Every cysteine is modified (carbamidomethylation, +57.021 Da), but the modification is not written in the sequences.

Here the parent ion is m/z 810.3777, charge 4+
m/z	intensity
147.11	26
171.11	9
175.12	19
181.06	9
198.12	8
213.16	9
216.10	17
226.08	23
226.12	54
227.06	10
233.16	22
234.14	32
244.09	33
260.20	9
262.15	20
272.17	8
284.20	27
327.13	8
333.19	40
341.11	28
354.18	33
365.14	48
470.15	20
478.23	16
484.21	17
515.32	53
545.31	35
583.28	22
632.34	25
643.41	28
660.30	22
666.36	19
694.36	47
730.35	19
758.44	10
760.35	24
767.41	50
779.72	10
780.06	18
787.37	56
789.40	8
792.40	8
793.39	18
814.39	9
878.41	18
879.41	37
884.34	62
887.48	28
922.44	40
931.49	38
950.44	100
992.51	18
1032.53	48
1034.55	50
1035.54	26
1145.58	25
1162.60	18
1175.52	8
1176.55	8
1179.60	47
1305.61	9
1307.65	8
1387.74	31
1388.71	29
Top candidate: QDNESNVDPRDDVFGYPQQFEDKPALSK
Probability correct: 90%
Modified residues: none; Error: -1.0 ppm; Bond coverage: 11 of 27; Source protein: Ubiquitin carboxyl-terminal hydrolase 9X (USP9X, Q93008); Order not fixed by the main ion series: Q1-D2, N3-D8, P9-Y16, P17-Q18, P24-L26
Identified fragments:
147.11	26	y1
171.11	9	?
175.12	19	?
181.06	9	?
198.12	8	?
213.16	9	?
216.10	17	a2
226.08	23	b2-18
226.12	54	?
227.06	10	b2-17
233.16	22	?
234.14	32	y2
244.09	33	b2
260.20	9	?
262.15	20	?
272.17	8	?
284.20	27	?
327.13	8	?
333.19	40	?
341.11	28	b3-17
354.18	33	internal-PQQ
365.14	48	?
470.15	20	b4-17
478.23	16	?
484.21	17	internal-DPRD
515.32	53	y5
545.31	35	?
583.28	22	internal-PRDDV
632.34	25	?
643.41	28	y6
660.30	22	?
666.36	19	?
694.36	47	y12^2+
730.35	19	internal-PRDDVF
758.44	10	y7
760.35	24	?
767.41	50	?
779.72	10	y20^3+
780.06	18	y20^3+ 13C
787.37	56	?
789.40	8	?
792.40	8	?
793.39	18	?
814.39	9	?
878.41	18	?
879.41	37	?
884.34	62	b8-18
887.48	28	y8
922.44	40	?
931.49	38	?
950.44	100	?
992.51	18	?
1032.53	48	?
1034.55	50	y9
1035.54	26	?
1145.58	25	y10-17
1162.60	18	y10
1175.52	8	?
1176.55	8	?
1179.60	47	?
1305.61	9	?
1307.65	8	?
1387.74	31	y12
1388.71	29	?

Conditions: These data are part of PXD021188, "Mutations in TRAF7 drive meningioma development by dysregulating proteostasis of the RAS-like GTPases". Sample source (organism): Homo sapiens. The study asks how loss of the E3 ubiquitin ligase TRAF7, mutated in meningioma, rewires the proteome of primary meningeal cells. These shotgun proteome runs likely compare TRAF7 knockdown (shTRAF7) with GFP control knockdown (shGFP), in triplicate. The sample: material: primary meningeal cells; extract: tryptic digest, total proteome. Protein cleavage by trypsin. Instrument | Q Exactive HF.